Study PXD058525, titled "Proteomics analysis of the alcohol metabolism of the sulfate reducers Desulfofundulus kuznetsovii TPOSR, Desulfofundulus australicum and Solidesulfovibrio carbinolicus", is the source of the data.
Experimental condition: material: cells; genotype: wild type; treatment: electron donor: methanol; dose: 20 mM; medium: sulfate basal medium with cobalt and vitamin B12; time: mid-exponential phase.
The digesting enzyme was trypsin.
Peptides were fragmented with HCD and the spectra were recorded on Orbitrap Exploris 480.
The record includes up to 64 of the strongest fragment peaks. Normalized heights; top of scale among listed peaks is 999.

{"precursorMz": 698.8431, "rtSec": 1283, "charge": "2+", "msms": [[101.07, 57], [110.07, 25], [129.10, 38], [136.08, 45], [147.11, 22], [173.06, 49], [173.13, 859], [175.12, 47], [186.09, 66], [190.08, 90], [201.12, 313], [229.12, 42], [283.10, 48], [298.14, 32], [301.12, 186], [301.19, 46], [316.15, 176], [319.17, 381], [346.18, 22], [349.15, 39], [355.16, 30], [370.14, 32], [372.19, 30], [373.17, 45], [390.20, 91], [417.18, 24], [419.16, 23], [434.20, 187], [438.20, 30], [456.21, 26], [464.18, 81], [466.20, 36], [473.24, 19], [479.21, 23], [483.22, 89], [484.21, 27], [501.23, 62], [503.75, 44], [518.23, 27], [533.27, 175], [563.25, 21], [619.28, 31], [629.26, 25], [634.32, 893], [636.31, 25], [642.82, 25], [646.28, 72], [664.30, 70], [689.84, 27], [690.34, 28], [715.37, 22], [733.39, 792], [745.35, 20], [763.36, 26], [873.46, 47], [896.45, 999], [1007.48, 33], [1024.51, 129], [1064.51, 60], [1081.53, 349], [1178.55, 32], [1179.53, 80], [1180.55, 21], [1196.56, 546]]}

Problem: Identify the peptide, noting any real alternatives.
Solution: SLDGQYVTVDGSR
Match confidence: confident
Alternatives: none close

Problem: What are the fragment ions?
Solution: 101.07 [immonium Q], 136.08 [immonium Y], 173.06 [internal DG], 173.13 [a2], 175.12 [y1], 186.09 [internal GQ], 201.12 [b2], 229.12 [internal LD], 298.14 [b3-H2O], 301.12 [internal DGQ], 316.15 [b3], 319.17 [y3], 349.15 [internal GQY], 355.16 [b4-H2O], 373.17 [b4], 417.18 [y4-NH3], 434.20 [y4], 464.18 [internal DGQY], 473.24 [a5], 483.22 [b5-H2O], 484.21 [b5-NH3], 501.23 [b5], 503.75 [y9-H2O++], 533.27 [y5], 634.32 [y6], 646.28 [b6-H2O], 664.30 [b6], 689.84 [precursor-H2O++], 690.34 [precursor-H2O++ isotope], 715.37 [y7-H2O], 733.39 [y7], 745.35 [b7-H2O], 763.36 [b7], 896.45 [y8], 1007.48 [y9-NH3], 1024.51 [y9], 1064.51 [y10-NH3], 1081.53 [y10], 1178.55 [y11-H2O], 1179.53 [y11-NH3], 1196.56 [y11]